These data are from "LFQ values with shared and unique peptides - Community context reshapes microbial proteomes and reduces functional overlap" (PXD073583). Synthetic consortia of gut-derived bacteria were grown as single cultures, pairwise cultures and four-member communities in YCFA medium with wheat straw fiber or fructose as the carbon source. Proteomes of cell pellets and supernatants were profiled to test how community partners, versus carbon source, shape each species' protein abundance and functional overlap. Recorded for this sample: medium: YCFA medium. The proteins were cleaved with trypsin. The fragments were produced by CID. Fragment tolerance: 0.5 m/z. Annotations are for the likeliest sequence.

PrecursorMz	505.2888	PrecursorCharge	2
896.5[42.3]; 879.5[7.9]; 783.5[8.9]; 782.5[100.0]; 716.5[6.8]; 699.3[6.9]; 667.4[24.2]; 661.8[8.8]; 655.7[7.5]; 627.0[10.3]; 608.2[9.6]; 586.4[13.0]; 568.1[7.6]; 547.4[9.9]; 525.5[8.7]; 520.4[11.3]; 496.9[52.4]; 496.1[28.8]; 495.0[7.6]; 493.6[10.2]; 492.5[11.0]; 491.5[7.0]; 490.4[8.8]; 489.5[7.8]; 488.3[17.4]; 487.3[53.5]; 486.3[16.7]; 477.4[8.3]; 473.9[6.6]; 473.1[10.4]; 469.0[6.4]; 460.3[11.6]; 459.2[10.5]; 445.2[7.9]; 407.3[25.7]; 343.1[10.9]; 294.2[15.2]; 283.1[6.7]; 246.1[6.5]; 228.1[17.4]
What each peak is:
294.2: y2
407.3: y3
520.4: y4
667.4: y5
782.5: y6
896.5: y7
228.1: b2
343.1: b3
490.4: b4
716.5: b6
879.5: y7-NH3
473.1: b4-NH3
699.3: b6-NH3
496.1: p-H2O++
783.5: y6 M+1
Candidate: INDFILFK
Confidence: 99%
Modifications: none
Formula: C50H76N10O12
Monoisotopic mass: 1008.5644 Da
Share of listed intensity explained: 50%
From protein: Molecular chaperone HtpG (SAMN02745229_01475, A0A1M5YH52)
Residues: 430-437
Taxon: Butyrivibrio fibrisolvens
Order taken from the database: F7-K8